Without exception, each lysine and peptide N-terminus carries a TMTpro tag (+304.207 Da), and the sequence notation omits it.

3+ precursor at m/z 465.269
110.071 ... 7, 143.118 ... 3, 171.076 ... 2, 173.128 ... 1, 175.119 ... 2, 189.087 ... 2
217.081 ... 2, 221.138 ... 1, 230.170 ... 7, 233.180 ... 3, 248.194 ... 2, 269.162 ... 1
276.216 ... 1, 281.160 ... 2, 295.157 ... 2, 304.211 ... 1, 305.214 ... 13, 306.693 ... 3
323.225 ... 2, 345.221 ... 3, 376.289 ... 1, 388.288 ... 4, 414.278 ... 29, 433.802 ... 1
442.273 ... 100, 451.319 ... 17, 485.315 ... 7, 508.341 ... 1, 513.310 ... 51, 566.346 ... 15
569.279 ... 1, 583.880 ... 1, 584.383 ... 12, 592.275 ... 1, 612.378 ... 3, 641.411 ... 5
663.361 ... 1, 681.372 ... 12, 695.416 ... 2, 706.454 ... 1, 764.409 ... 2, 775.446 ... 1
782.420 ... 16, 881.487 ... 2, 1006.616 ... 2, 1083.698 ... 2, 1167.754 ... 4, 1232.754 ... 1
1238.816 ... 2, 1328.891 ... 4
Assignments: 451.319 -> y1+ +K; 566.346 -> y2+ +D; 681.372 -> y3+ +D; 782.420 -> y4+ +T; 881.487 -> y5+ +V; 442.273 -> b1+ +H; 513.310 -> b2+ +A; 612.378 -> b3+ +V; 306.693 -> b3++; 663.361 -> y3-H2O+; 764.409 -> y4-H2O+; 695.416 -> b4-H2O+; 414.278 -> a1+; 485.315 -> a2+; 584.383 -> a3+; 189.087 -> int. TD-CO; 217.081 -> int. TD; 110.071 -> immonium H; 305.214 -> cleaved tag
Best candidate: HAVTDDK - 0.99
Cleavages seen: 6 of 6; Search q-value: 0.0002; Neutral mass: 1392.785 Da

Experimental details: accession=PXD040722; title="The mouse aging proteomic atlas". Species: Mus musculus. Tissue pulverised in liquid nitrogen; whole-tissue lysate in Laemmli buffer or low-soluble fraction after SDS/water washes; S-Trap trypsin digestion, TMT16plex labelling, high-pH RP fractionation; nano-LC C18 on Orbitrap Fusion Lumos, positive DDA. Conditions of this sample: strain: C57BL/6J; genotype: wild type; mixed in run: ages 6, 15, 24 and 30 months. The protease used was trypsin. Which instrument? Orbitrap Fusion Lumos.